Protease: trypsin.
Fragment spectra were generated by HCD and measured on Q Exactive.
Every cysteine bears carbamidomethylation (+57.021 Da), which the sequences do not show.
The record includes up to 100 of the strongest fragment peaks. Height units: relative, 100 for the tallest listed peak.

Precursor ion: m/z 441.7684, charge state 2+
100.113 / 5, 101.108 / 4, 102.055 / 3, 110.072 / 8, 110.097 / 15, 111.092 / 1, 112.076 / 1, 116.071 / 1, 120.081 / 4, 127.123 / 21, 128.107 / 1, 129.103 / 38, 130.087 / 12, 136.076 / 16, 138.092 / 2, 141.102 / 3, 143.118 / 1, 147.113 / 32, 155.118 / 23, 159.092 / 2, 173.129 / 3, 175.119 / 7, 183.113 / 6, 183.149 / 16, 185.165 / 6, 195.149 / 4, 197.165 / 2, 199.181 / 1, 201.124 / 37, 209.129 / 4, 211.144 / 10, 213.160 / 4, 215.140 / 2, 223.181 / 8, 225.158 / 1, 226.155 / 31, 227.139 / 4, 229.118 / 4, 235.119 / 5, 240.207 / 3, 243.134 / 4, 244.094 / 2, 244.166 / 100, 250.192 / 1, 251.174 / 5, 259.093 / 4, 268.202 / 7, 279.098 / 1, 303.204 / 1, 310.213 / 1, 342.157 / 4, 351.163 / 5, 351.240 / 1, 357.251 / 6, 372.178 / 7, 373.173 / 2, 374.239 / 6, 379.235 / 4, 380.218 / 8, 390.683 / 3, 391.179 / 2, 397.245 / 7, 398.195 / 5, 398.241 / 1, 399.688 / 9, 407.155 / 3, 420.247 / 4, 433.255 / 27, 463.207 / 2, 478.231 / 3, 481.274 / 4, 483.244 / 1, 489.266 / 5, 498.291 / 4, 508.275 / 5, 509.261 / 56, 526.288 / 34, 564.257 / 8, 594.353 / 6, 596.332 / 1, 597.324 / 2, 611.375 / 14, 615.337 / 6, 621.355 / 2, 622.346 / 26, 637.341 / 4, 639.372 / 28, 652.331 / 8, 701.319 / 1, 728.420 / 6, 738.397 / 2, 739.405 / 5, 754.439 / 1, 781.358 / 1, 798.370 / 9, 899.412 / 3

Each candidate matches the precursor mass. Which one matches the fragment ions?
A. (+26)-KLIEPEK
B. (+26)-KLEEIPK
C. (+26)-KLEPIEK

(+26)-KLEEIPK, listed as B.

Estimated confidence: very likely, 90%
Ion assignments: 147.113 = y1 +K; 244.166 = y2 +P; 357.251 = y3 +I; 615.337 = y5 +EE; 728.420 = y6 +L; 155.118 = b1 +(+26)-K; 268.202 = b2 +L; 397.245 = b3 +E; 526.288 = b4 +E; 639.372 = b5 +I; 129.103 = y1-H2O; 130.087 = y1-NH3; 226.155 = y2-H2O; 227.139 = y2-NH3; 597.324 = y5-H2O; 250.192 = b2-H2O; 251.174 = b2-NH3; 379.235 = b3-H2O; 380.218 = b3-NH3; 508.275 = b4-H2O; 509.261 = b4-NH3; 622.346 = b5-NH3; 127.123 = a1; 240.207 = a2; 498.291 = a4; 611.375 = a5; 433.255 = parent-NH3++; 183.149 = int IP-CO; 211.144 = int IP; 215.140 = int LE-CO; 243.134 = int LE; 259.093 = int EE; 372.178 = int LEE; 101.108 = imm(K); 102.055 = imm(E)